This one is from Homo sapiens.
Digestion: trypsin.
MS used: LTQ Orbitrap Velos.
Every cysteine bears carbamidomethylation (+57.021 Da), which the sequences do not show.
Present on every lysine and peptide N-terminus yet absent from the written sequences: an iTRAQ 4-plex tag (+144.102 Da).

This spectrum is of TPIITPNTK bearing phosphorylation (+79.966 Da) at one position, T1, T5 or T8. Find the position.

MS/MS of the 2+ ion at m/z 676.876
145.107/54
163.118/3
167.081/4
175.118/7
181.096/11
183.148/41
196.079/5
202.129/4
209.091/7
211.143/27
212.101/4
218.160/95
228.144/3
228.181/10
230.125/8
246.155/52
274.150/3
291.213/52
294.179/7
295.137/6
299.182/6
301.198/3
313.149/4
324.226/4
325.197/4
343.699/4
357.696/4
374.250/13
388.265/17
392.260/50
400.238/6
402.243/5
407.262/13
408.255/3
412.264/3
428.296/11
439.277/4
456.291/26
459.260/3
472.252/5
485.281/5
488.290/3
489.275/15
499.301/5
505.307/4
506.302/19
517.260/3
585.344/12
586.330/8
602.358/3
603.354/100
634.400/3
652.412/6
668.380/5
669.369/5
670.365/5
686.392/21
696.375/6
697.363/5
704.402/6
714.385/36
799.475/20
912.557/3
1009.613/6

The ions y2 at 392.260, y3 at 506.302 and y4 at 603.354 fit T5 and not T8. Evidence: b1 at 246.155 and b3 at 456.291. Fits T5. Does not fit T1. TPIIT(+79.97)PNTK, modified at T5.

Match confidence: 0.99
Peaks accounted for:
145.107 tag ion
183.148 PI-28 internal
211.143 PI internal
212.101 PN internal
218.160 a1
246.155 b1
291.213 y1
295.137 PNT-18 internal
313.149 PNT internal
324.226 PII internal
325.197 b2-18
343.699 y5-98^2
374.250 y2-18
392.260 y2
400.238 y6-98^2
428.296 a3
456.291 b3
488.290 y3-18
489.275 y3-17
505.307 y8-98^2
506.302 y3
585.344 y4-18
586.330 y4-17
603.354 y4
652.412 b5-98
686.392 y5-98
799.475 y6-98
912.557 y7-98
1009.613 y8-98